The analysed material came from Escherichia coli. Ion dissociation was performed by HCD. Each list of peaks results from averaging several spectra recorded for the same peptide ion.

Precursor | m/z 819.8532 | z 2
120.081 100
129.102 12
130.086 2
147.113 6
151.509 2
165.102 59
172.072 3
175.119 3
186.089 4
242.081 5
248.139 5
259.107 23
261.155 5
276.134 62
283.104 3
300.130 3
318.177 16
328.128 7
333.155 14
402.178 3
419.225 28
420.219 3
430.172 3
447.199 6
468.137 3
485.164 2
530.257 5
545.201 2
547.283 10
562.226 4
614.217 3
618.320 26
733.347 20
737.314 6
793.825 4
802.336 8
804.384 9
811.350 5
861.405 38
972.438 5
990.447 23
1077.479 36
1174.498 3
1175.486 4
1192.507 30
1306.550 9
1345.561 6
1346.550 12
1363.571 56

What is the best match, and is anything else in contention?
FQGNN(deam)SEGADAQTGNK
Match probability: 99%

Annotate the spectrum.
120.081 [imm F], 129.102 [y1-H2O], 130.086 [y1-NH3], 147.113 [y1], 172.072 [GN internal], 186.089 [QG internal], 248.139 [a2], 259.107 [b2-NH3], 261.155 [y2], 276.134 [b2], 300.130 [QGN internal], 318.177 [y3], 333.155 [b3], 419.225 [y4], 430.172 [b4-NH3], 447.199 [b4], 530.257 [y5-NH3], 545.201 [b5-NH3], 547.283 [y5], 562.226 [b5], 618.320 [y6], 733.347 [y7], 737.314 [y15-H2O²⁺], 804.384 [y8], 861.405 [y9], 972.438 [y10-H2O], 990.447 [y10], 1077.479 [y11], 1174.498 [y12-H2O], 1175.486 [y12-NH3], 1192.507 [y12], 1306.550 [y13], 1345.561 [y14-H2O], 1346.550 [y14-NH3], 1363.571 [y14]